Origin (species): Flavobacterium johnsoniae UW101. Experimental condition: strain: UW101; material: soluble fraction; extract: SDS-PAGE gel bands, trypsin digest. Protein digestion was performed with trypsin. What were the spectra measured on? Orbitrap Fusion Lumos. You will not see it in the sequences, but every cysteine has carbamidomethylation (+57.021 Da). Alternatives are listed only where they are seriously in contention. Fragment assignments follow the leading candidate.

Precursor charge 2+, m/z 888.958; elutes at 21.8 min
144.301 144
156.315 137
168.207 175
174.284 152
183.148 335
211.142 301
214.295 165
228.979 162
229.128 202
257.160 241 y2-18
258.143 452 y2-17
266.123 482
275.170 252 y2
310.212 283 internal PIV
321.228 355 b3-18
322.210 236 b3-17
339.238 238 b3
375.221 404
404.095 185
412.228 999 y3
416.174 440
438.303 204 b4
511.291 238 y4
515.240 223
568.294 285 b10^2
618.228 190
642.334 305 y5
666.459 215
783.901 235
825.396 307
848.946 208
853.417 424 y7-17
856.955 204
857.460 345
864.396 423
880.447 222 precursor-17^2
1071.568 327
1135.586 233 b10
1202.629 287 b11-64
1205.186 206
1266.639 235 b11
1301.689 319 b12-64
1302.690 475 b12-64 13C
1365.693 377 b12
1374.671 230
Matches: {"KPIVM(+15.99)QGHLDMVHQK": "90%"}
Elemental formula: C77H129N23O21S2; Theoretical neutral mass: 1775.9175 Da; Cleavages seen: 6 of 14; Source protein: Cytosol non-specific dipeptidase (Fjoh_2400, A5FH86); Protein positions: 70-84; Neutral mass: 1775.901 Da; Residues the ladder does not order: K1-I3, M5-D10, Q14-K15